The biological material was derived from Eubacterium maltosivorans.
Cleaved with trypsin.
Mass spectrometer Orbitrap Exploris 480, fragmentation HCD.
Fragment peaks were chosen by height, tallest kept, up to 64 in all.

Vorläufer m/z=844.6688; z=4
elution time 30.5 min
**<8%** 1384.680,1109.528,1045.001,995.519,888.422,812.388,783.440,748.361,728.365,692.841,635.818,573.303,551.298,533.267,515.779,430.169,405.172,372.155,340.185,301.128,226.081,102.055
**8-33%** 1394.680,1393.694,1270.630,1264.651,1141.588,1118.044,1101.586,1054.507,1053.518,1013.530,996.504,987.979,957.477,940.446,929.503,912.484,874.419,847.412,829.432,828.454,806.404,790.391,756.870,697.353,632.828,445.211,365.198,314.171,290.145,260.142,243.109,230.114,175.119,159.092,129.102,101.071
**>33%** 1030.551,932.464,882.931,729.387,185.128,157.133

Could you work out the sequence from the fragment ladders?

At charge 4+, a precursor m/z of 844.6688 gives a neutral mass of 3374.646 Da.

y series, read from the C-terminus, starting from water plus a proton (19.018):
y1 175.119: +156.101 = R
y2 290.145: +115.026 = D
y3 405.172: +115.027 = D
y4 533.267: +128.095 = K
y6 729.387: +196.120 = possibly P + V
y7 828.454: +99.067 = V
y8 929.503: +101.049 = T
y9 1030.551: +101.048 = T
y10 1101.586: +71.035 = A
y11 1264.651: +163.065 = Y
y12 1393.694: +129.043 = E
Gap between the last y ion and the whole peptide (MH+): 1981.96 = an open gap

b series, read from the N-terminus, starting from a proton (1.007):
b2 185.128: +184.121 = possibly A + L/I
b3 314.171: +129.043 = E
b4 445.211: +131.040 = M
b5 573.303: +128.092 = K
b7 783.440: +210.137 = possibly L/I + P
b8 912.484: +129.044 = E
b9 1013.530: +101.046 = T
b10 1141.588: +128.058 = Q
b11 1270.630: +129.042 = E
b12 1384.680: +114.050 = N

The complement of y 1393.694 lies 598.29 from b 1384.680: an open gap

Combined: [gap 184.121]EMK[gap 210.137]ETQEN[gap 598.29]EYATTV[gap 196.120]KDDR. These steps give only the mass of each gap.

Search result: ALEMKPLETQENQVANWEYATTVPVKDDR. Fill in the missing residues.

AL accounts for the 184.121 gap (calc. 184.121).
PL accounts for the 210.137 gap (calc. 210.137).
QVANW accounts for the 598.29 gap (calc. 598.286).
PV accounts for the 196.120 gap (calc. 196.121).
Calculated mass 3374.645 Da; observed 3374.646 Da.

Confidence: very high
Peaks accounted for:
101.07 → imm. Q
102.06 → imm. E
157.13 → a_2
159.09 → imm. W
175.12 → y_1
185.13 → b_2
230.11 → internal TQ
243.11 → internal NQ
260.14 → internal MK
290.15 → y_2
301.13 → internal NW
314.17 → b_3
340.19 → internal PLE
365.20 → y_6²⁺
405.17 → y_3
430.17 → internal NWE
445.21 → b_4
515.78 → y_9²⁺
533.27 → y_4
551.30 → y_10²⁺
573.30 → b_5
632.83 → y_11²⁺
635.82 → b_11²⁺
692.84 → b_12²⁺
697.35 → y_12²⁺
729.39 → y_6
748.36 → b_13-NH3²⁺
756.87 → b_13²⁺
783.44 → b_7
790.39 → y_13²⁺
806.40 → b_14²⁺
828.45 → y_7
847.41 → y_14²⁺
874.42 → y_15-NH3²⁺
882.93 → y_15²⁺
912.48 → b_8
929.50 → y_8
932.46 → y_16²⁺
987.98 → y_17-NH3²⁺
995.52 → b_9-H2O
1013.53 → b_9
1030.55 → y_9
1045.00 → y_18-NH3²⁺
1053.52 → y_18²⁺
1101.59 → y_10
1109.53 → y_19-NH3²⁺
1118.04 → y_19²⁺
1141.59 → b_10
1264.65 → y_11
1270.63 → b_11
1384.68 → b_12
1393.69 → y_12